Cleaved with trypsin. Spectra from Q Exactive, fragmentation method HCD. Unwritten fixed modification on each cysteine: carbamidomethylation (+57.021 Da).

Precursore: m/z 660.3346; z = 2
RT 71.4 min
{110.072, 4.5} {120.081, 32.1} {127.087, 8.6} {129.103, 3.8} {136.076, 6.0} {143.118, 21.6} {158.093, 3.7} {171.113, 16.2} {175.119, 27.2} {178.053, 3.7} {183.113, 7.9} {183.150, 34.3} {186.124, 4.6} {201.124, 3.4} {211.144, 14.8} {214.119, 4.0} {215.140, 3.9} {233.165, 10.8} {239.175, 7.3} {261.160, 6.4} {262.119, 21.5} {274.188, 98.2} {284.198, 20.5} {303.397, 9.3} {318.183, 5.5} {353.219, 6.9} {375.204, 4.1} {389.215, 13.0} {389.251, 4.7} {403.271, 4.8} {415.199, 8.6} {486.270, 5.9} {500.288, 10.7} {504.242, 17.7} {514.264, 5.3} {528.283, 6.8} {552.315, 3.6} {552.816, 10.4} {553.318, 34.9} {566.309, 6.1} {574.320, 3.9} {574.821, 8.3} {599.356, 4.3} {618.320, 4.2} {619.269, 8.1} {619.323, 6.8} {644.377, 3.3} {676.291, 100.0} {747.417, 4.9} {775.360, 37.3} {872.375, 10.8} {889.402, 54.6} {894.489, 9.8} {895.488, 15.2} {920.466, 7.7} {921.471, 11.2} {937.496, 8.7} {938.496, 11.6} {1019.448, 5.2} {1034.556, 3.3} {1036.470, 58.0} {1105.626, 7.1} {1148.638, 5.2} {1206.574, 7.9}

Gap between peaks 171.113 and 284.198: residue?
The spacing of 113.085 matches leucine or isoleucine (L/I), whose residue mass is 113.084.

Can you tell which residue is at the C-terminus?
Arginine (R)

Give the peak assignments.
676.29	y(6)+
274.19	y(2)+
1036.47	y(9)+
889.40	y(8)+
775.36	y(7)+
120.08	imm. F
175.12	y(1)+
143.12	a(2)+
262.12	int FN
284.20	b(3)+
504.24	y(4)+
171.11	b(2)+
389.22	y(3)+
872.38	y(8)-NH3+
233.17	int IF-CO
619.27	y(5)+
1206.57	y(11)+
528.28	b(5)-NH3+
261.16	int IF
318.18	int GIF
1019.45	y(9)-NH3+
186.12	int NV-CO
375.20	int IFN
214.12	int NV
158.09	y(1)-NH3+
644.38	b(6)+

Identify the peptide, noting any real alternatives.
* LGIFNVGDDDVR, 99%

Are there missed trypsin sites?
No.

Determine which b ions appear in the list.
b2, b3 and b6.